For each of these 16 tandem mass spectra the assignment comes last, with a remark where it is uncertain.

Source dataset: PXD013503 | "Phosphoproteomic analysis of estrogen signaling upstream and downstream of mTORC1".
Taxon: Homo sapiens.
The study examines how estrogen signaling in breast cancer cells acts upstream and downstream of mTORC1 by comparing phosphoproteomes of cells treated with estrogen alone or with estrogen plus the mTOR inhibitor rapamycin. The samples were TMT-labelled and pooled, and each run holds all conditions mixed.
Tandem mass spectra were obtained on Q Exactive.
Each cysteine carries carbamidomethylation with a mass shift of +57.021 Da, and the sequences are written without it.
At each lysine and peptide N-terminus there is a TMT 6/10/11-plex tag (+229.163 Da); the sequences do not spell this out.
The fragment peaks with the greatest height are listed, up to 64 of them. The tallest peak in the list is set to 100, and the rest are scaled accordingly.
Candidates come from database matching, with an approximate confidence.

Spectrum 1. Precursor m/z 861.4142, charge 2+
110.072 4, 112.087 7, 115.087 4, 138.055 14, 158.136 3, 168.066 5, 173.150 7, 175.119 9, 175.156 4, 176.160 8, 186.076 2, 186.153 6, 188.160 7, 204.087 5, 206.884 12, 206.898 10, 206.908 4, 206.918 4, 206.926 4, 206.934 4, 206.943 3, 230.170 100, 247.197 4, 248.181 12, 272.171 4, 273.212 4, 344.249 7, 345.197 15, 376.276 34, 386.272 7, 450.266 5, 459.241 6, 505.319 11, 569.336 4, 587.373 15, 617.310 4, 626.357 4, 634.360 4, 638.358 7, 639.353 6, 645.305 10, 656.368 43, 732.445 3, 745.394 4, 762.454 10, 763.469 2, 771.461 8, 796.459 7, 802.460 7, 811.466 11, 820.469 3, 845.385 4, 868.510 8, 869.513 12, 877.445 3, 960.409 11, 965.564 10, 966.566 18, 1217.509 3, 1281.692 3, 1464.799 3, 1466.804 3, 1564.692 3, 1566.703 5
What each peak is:
376.276  y1
505.319  y2
634.360  y3
877.445  y5
345.197  b1
459.241  b2
645.305  b4
845.385  b6
960.409  b7
1217.509  b9
745.394  y4-NH3
617.310  a4
230.170  whole tag
Candidates, best first:
1. DNGEAEDQEEK 99%
Formula: C64[13C]8H114N16[15N]2O30
Precursor error: -1.1 ppm
Share of listed intensity explained: 37%
Protein: SRSF protein kinase 2 (SRPK2, P78362)
Observed mass: 1720.814 Da
Order taken from the database: G3-E4, A5-E6

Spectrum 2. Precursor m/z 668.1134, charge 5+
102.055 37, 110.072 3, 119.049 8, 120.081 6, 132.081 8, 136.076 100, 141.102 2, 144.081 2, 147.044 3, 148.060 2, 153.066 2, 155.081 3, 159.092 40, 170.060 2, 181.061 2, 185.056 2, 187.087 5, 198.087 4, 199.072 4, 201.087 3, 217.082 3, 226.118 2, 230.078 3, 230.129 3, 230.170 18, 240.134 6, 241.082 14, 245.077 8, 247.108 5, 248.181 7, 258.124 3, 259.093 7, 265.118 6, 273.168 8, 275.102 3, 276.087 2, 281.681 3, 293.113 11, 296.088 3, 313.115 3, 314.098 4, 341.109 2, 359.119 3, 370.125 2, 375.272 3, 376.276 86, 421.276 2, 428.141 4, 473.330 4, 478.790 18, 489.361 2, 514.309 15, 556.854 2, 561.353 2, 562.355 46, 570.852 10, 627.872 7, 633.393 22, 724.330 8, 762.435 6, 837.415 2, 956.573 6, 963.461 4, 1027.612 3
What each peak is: none
Candidates, best first: no reliable match
Observed mass: 3335.531 Da

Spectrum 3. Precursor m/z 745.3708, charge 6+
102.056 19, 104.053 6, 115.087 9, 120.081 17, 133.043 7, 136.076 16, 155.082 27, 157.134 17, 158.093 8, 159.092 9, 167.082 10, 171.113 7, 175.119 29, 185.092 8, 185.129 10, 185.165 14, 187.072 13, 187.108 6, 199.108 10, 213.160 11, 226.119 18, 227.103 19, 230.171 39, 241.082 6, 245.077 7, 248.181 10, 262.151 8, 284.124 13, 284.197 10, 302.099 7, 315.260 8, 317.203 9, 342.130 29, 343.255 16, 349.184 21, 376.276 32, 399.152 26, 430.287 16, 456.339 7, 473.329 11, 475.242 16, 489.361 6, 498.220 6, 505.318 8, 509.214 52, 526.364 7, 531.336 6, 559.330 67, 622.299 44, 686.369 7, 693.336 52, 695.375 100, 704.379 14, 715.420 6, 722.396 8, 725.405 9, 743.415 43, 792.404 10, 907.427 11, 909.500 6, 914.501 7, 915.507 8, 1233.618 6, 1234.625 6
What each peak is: none
Candidates, best first: no reliable match
Observed mass: 4466.181 Da

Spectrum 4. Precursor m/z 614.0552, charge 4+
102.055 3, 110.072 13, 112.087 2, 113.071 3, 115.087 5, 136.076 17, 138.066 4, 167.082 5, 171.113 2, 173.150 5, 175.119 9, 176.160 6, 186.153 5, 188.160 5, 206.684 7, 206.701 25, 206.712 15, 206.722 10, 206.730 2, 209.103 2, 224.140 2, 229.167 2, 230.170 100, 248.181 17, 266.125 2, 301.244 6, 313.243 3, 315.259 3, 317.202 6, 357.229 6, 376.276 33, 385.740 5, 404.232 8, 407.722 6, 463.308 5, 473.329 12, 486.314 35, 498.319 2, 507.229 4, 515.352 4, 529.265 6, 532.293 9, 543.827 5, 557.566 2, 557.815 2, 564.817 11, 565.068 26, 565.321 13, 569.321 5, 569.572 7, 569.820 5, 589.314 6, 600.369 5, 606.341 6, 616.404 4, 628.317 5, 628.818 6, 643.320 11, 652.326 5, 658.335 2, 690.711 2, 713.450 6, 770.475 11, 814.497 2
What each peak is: none
Candidates, best first: unidentified
Observed mass: 2452.192 Da

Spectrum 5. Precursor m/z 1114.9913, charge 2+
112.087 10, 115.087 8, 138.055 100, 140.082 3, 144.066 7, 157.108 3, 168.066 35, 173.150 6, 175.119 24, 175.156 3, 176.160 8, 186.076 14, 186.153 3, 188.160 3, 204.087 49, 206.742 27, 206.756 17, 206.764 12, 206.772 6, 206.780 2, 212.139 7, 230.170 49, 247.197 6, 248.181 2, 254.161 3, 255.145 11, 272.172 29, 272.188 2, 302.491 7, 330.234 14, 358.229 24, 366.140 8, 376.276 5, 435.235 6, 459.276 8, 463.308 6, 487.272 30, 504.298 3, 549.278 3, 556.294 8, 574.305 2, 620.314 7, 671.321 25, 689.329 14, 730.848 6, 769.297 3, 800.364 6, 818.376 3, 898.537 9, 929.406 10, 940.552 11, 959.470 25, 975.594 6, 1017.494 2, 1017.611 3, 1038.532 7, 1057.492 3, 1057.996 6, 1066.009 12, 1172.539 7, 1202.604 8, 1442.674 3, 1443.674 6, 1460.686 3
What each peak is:
175.119  y1
272.172  y2
435.235  y3
549.278  y4
620.314  y5
959.470  y8
1202.604  y10
1460.686  y12
730.848  y12²⁺
358.229  b1
487.272  b2
769.297  b4
157.108  y1-H2O
254.161  y2-H2O
255.145  y2-NH3
1442.674  y12-H2O
1443.674  y12-NH3
556.294  b3-H3PO4
671.321  b4-H3PO4
800.364  b5-H3PO4
929.406  b6-H3PO4
1172.539  b8-H3PO4
330.234  a1
459.276  a2
1066.009  precursor-H3PO4²⁺
112.087  imm. R-NH3
230.170  whole tag
Candidates, best first:
1. QES[+79.9663]DEESRPQNANYPR 95%
Formula: C85[13C]4H139N27[15N]O37P
Precursor error: -0.8 ppm
Share of listed intensity explained: 45%
Protein: Transcription intermediary factor 1-alpha (TRIM24, O15164)
Observed mass: 2227.968 Da
Order taken from the database: S3-D4, S7-R8, P9-N11

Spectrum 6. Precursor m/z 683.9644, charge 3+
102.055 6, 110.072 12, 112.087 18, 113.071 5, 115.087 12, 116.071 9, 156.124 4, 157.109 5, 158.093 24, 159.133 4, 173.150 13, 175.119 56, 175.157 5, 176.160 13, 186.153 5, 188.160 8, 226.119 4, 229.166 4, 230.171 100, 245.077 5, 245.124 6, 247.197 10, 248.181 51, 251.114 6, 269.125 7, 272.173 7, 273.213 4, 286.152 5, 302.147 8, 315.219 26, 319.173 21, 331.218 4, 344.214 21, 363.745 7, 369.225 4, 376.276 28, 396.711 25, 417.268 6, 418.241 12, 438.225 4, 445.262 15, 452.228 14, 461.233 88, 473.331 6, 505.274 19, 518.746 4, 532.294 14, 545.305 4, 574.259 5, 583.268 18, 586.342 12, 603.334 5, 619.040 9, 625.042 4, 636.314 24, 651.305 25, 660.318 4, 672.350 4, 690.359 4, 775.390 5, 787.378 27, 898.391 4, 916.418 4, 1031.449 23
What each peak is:
175.119  y1
319.173  y3
418.241  y4
505.274  y5
636.314  y6
396.711  y7²⁺
461.233  y8²⁺
518.746  y9²⁺
583.268  y10²⁺
344.214  b1
445.262  b2
532.294  b3
603.334  b4
157.109  y1-H2O
158.093  y1-NH3
245.124  y2-NH3
302.147  y3-NH3
775.390  y7-NH3
452.228  y8-H2O²⁺
574.259  y10-H2O²⁺
672.350  b5-H3PO4
787.378  b6-H3PO4
916.418  b7-H3PO4
1031.449  b8-H3PO4
417.268  a2
651.305  precursor-H3PO4³⁺
245.077  int DE
286.152  int ER
102.055  imm. E
112.087  imm. R-NH3
230.171  whole tag
Candidates, best first:
1. NTSAS[+79.9663]DEDERMSVGSR 98%
Formula: C73[13C]4H130N24[15N]O36PS
Precursor error: +2.0 ppm
Share of listed intensity explained: 67%
Protein: Leucine-rich repeat flightless-interacting protein 1 (LRRFIP1, Q32MZ4)
Observed mass: 2048.871 Da
Order taken from the database: S5-D6, G14-S15

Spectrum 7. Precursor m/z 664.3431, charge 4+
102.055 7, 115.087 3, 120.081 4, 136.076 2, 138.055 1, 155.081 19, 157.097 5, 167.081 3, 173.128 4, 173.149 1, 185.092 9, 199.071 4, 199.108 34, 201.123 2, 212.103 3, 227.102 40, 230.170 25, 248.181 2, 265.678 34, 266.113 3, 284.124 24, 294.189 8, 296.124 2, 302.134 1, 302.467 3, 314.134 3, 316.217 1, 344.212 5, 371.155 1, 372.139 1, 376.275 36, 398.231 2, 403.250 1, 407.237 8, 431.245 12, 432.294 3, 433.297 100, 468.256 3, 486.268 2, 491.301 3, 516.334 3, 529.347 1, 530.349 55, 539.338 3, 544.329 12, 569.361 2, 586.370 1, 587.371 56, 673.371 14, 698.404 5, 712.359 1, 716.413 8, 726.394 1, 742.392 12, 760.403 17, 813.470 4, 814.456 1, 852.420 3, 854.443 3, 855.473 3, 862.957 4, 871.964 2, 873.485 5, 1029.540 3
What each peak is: none
Candidates, best first: not identified
Observed mass: 2653.343 Da

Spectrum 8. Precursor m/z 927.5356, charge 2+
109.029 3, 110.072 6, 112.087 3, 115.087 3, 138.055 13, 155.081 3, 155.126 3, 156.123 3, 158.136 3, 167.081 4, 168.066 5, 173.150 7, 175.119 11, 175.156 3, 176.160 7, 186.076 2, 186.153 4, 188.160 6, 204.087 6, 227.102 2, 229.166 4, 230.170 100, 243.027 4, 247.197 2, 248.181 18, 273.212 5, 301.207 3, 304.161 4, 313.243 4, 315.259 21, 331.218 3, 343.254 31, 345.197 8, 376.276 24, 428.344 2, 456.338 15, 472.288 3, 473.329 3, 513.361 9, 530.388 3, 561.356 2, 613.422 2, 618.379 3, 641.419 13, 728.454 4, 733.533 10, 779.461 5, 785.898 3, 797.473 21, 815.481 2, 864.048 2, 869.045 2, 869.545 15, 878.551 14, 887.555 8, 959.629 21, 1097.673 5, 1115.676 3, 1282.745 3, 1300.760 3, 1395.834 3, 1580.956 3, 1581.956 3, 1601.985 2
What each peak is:
376.276  y1
733.533  y2
959.629  y4
343.254  b1
456.338  b2
513.361  b3
641.419  b4
728.454  b5
1115.676  y6-H3PO4
1300.760  y8-H3PO4
797.473  b6-H3PO4
315.259  a1
428.344  a2
613.422  a4
878.551  precursor-H3PO4²⁺
230.170  whole tag
Candidates, best first:
1. ILGQSS[+79.9663]PEKK 98%
Formula: C71[13C]12H144N16[15N]3O25P
Precursor error: -3.5 ppm
Share of listed intensity explained: 57%
Protein: AT-rich interactive domain-containing protein 4A (ARID4A, P29374)
Observed mass: 1853.057 Da
Order taken from the database: P7-E8

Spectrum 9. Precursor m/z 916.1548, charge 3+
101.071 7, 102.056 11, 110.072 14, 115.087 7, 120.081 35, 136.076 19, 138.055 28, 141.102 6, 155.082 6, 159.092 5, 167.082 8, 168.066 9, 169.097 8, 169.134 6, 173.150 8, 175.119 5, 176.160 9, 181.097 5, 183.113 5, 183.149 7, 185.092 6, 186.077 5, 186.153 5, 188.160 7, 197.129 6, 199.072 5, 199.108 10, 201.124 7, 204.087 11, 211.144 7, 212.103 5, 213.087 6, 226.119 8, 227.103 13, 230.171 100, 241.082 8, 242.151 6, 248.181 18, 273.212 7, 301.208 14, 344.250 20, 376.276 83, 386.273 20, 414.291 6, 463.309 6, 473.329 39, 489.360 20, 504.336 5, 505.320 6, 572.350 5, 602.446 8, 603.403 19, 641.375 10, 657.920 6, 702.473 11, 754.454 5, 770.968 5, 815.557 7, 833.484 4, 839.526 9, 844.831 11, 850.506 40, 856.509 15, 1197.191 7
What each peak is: none
Candidates, best first: unidentified
Observed mass: 2745.443 Da

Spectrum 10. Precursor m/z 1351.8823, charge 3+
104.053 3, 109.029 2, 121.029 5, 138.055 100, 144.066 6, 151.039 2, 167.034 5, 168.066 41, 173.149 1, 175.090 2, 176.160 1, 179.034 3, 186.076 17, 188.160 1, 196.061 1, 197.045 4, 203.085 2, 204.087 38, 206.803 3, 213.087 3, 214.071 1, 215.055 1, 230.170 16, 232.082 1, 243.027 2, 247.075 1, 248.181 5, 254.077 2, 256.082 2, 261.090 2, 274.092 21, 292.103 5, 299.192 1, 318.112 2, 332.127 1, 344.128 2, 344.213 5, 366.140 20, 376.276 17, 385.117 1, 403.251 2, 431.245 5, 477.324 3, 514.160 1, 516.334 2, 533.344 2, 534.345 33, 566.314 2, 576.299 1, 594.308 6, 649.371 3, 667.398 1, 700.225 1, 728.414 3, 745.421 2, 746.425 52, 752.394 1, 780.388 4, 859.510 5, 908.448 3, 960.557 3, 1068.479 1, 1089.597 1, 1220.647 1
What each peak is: none
Candidates, best first: none found
Observed mass: 4052.625 Da

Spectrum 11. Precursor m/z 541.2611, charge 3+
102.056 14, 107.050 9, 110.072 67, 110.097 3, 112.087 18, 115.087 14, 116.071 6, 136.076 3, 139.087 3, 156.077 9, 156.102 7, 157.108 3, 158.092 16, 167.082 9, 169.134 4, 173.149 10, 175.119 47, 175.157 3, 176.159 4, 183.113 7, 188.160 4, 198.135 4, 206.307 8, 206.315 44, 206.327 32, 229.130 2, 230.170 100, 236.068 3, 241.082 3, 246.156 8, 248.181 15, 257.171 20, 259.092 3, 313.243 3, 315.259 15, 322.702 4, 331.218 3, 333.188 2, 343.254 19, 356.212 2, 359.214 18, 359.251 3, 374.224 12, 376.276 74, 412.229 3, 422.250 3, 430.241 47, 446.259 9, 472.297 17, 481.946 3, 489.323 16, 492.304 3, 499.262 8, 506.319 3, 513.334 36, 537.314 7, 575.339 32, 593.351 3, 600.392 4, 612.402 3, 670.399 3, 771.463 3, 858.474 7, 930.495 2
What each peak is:
175.119  y1
246.156  y2
333.188  y3
430.241  y4
343.254  b1
506.319  b2
157.108  y1-H2O
158.092  y1-NH3
229.130  y2-NH3
412.229  y4-H2O
499.262  y5-H3PO4
575.339  b3-H3PO4
771.463  b5-H3PO4
315.259  a1
112.087  imm. R-NH3
136.076  imm. Y
230.170  whole tag
Candidates, best first:
1. IYS[+79.9663]PVRS[+79.9663]PSAR 99%
Formula: C62[13C]4H111N18[15N]O24P2
Precursor error: -0.9 ppm
Share of listed intensity explained: 38%
Protein: Pleckstrin homology domain-containing family A member 6 (PLEKHA6, Q9Y2H5)
Observed mass: 1620.761 Da
Order taken from the database: S3-S7

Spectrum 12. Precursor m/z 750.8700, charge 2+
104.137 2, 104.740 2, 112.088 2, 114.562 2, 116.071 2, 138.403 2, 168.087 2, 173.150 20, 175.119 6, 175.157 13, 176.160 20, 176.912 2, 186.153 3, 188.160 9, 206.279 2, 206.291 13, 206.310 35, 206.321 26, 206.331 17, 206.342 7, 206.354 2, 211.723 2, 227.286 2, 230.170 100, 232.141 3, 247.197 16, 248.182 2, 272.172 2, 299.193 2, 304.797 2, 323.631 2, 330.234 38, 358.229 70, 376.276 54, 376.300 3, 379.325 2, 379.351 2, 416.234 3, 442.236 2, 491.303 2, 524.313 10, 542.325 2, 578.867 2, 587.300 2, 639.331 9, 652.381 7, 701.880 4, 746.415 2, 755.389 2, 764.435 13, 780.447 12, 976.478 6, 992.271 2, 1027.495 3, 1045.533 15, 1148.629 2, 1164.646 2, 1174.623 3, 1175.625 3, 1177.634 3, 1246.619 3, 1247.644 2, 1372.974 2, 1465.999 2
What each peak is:
376.276  y1
491.303  y2
764.435  y5
358.229  b1
746.415  y5-H2O
1045.533  y8-H3PO4
524.313  b3-H3PO4
639.331  b4-H3PO4
1027.495  b8-H3PO4
330.234  a1
701.880  precursor-H3PO4²⁺
230.170  whole tag
Candidates, best first:
1. QPS[+79.9663]DSSVDK 95%
Formula: C54[13C]8H104N13[15N]2O25P
Precursor error: -1.3 ppm
Share of listed intensity explained: 53%
Protein: Huntingtin (HTT, P42858)
Observed mass: 1499.725 Da
Order taken from the database: P2-D4, S5-V7

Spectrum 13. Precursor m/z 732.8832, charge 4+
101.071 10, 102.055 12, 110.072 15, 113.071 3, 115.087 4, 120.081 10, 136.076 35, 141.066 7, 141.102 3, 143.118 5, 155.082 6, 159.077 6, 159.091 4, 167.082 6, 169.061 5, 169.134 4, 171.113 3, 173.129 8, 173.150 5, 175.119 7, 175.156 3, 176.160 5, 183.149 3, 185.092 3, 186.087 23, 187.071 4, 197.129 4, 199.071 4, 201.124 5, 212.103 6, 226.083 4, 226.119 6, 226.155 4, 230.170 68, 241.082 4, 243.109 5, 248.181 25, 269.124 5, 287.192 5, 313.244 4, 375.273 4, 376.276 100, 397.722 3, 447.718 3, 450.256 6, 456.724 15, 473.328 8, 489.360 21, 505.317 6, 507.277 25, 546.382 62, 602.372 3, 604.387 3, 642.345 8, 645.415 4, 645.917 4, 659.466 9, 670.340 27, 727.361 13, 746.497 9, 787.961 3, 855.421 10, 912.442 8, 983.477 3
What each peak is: none
Candidates, best first: not identified
Observed mass: 2927.504 Da

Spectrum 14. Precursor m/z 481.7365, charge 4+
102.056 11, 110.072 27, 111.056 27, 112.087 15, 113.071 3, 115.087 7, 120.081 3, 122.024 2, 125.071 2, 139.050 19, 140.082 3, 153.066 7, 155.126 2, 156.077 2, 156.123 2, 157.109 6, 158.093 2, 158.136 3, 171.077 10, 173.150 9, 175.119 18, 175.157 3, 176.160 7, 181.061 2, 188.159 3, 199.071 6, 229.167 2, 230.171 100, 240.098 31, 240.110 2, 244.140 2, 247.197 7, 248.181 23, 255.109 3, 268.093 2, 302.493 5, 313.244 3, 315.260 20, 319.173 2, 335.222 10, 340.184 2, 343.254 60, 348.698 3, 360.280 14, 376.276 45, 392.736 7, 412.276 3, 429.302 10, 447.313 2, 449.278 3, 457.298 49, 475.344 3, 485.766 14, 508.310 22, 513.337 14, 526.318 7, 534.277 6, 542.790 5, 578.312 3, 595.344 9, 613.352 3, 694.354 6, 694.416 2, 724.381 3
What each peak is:
376.276  y1
513.337  y2
335.222  y3²⁺
392.736  y4²⁺
485.766  y6²⁺
542.790  y7²⁺
343.254  b1
457.298  b2
534.277  y7-NH3²⁺
526.318  b3-H3PO4
613.352  b4-H3PO4
315.260  a1
429.302  a2
102.056  imm. E
110.072  imm. H
112.087  imm. R-NH3
230.171  whole tag
Candidates, best first:
1. LNS[+79.9663]SENGEDRHK 65%
2. LNSS[+79.9663]ENGEDRHK 35%
The peaks do not settle the modification site.
Protein: Arginine/serine-rich coiled-coil protein 2 (RSRC2, Q7L4I2)
Observed mass: 1922.917 Da

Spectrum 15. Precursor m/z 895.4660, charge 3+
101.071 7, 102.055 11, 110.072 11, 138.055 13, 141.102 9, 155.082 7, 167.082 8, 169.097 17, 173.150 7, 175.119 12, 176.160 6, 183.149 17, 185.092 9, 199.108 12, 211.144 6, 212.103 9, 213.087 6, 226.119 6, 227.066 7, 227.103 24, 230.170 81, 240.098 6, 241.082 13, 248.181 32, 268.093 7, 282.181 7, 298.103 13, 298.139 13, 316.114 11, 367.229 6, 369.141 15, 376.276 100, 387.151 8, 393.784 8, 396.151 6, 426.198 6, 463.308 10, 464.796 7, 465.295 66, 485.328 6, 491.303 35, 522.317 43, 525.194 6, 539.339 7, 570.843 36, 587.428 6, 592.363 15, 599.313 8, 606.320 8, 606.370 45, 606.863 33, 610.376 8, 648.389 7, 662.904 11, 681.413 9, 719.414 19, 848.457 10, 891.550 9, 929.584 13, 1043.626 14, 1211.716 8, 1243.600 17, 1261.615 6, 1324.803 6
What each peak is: none
Candidates, best first: no peptide assigned
Observed mass: 2683.376 Da

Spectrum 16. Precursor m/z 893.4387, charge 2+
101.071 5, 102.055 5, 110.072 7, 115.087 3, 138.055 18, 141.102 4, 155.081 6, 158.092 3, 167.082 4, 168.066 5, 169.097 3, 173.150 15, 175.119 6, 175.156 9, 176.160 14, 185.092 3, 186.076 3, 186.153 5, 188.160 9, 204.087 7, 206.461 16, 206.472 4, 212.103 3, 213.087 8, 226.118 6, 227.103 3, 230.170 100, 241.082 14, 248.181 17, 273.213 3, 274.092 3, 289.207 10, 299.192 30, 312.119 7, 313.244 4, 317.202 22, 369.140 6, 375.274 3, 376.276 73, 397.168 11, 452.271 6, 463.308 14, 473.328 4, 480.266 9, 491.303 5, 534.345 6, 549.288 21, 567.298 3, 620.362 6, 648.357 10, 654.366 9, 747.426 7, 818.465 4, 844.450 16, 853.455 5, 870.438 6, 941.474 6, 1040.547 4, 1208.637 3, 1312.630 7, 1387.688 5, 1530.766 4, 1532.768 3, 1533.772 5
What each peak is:
376.276  y1
491.303  y2
654.366  y3
870.438  y5
941.474  y6
1040.547  y7
317.202  b1
480.266  b2
1208.637  y9-H3PO4
549.288  b3-H3PO4
648.357  b4-H3PO4
747.426  b5-H3PO4
818.465  b6-H3PO4
1312.630  b10-H3PO4
289.207  a1
452.271  a2
844.450  precursor-H3PO4²⁺
102.055  imm. E
230.170  whole tag
Candidates, best first:
1. SYS[+79.9663]VVASEYDK 95%
Formula: C71[13C]8H123N14[15N]2O28P
Precursor error: -0.6 ppm
Share of listed intensity explained: 50%
Protein: E3 ubiquitin-protein ligase MYCBP2 (MYCBP2, O75592)
Observed mass: 1784.863 Da
Order taken from the database: S3-V4, S7-E8